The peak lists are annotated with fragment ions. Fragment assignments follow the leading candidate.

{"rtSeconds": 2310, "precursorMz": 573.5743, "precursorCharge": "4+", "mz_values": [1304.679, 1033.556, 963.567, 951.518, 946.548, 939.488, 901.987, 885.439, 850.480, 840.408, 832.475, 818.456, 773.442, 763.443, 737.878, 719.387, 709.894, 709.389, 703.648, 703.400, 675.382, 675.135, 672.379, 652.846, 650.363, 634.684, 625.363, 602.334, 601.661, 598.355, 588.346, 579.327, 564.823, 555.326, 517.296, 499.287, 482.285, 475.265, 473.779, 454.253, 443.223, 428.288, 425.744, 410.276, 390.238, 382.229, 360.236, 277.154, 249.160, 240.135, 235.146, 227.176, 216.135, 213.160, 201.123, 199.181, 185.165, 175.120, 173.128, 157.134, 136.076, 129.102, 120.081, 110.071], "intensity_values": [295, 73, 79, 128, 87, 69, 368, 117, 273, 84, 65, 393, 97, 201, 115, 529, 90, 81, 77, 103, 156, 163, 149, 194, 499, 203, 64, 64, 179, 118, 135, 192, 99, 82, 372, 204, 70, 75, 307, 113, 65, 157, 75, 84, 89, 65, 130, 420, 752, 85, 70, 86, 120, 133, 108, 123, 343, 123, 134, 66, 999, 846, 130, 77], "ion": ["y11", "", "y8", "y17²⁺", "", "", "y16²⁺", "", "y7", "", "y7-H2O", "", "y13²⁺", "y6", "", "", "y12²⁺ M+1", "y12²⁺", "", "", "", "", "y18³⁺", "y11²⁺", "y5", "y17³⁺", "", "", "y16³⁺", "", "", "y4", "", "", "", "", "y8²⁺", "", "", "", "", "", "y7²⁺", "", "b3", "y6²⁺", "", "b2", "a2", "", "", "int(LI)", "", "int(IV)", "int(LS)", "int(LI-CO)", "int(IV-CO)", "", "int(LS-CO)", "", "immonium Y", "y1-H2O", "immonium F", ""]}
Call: YLIVGAEKLPEDLSIAFREK, very strong
Formula: C106H171N25O31 | Calculated monoisotopic mass: 2290.2573 Da | Mass error: +4.7 ppm

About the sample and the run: Source species: Akkermansia muciniphila ATCC BAA-835. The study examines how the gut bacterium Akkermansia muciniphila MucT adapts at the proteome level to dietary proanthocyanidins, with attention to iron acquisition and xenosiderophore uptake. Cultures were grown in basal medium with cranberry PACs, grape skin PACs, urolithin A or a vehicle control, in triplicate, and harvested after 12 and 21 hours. Sample conditions: strain: MucT (ATCC BAA-835); material: cells; medium: basal medium; treatment: vehicle control; time: 12 h. Enzymatic digestion was performed using trypsin. Data were collected with HCD fragmentation on Orbitrap Exploris 480.